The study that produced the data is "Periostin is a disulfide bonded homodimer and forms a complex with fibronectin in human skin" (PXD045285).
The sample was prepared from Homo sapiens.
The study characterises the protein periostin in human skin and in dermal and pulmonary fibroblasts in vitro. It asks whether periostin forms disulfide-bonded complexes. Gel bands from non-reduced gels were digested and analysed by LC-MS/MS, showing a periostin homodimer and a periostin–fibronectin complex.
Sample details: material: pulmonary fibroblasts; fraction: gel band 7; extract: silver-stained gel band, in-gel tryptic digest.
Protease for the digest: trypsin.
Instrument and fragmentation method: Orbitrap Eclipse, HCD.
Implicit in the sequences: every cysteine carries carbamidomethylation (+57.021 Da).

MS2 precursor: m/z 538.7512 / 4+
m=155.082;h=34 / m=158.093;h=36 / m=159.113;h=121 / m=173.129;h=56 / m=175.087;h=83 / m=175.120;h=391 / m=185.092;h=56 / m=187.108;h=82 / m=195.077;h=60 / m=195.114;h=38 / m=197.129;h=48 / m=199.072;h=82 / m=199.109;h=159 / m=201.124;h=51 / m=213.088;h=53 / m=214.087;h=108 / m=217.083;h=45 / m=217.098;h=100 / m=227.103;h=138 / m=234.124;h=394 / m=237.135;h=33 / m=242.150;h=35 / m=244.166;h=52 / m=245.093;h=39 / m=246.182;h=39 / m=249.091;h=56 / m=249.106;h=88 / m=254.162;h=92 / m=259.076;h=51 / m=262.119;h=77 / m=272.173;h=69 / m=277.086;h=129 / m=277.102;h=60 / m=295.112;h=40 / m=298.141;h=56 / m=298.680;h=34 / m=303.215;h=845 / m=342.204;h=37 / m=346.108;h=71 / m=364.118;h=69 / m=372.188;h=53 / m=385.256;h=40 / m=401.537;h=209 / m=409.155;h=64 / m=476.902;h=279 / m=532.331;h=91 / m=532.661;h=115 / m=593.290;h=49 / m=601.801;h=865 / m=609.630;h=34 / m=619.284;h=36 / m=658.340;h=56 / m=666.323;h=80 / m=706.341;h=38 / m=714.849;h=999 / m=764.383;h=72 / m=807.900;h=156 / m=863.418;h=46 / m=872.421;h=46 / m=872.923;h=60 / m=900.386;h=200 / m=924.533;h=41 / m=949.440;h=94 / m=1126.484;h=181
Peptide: NFM[Oxidation]ESVPEPRPSEW[Dioxidation]DKR
Confidence: good, 85%
Other possibilities: another sequence or form [speculative, 15%]
Formula: C92H138N26O32S
Mass error: +3.1 ppm
Explained intensity: 76%
Cleavages seen: 10 of 16
Protein: Protein 4.1 (EPB41, P11171)
Taxon: Homo sapiens
Order taken from the database: N1-F2, P9-R10, P11-D15
Explained peaks:
175.120  y1
303.215  y2
949.440  y7
601.801  y9 2+
401.537  y9 3+
666.323  y10 2+
714.849  y11 2+
476.902  y11 3+
764.383  y12 2+
807.900  y13 2+
872.421  y14 2+
262.119  b2
409.155  b3
158.093  y1-NH3
619.284  y4-NH3
593.290  y9-NH3 2+
706.341  y11-NH3 2+
863.418  y14-H2O 2+
245.093  b2-NH3
234.124  a2
159.113  internal SV-CO
185.092  internal PS
187.108  internal SV
197.129  internal VP
199.072  internal ES-H2O
199.109  internal PE-CO
217.083  internal ES
227.103  internal PE
249.091  internal M[Oxidation]E-CO
254.162  internal PR
259.076  internal M[Oxidation]E-H2O
277.086  internal M[Oxidation]E
295.112  internal FM[Oxidation]
346.108  internal M[Oxidation]ES-H2O
364.118  internal M[Oxidation]ES
872.923  y14 2+ 13C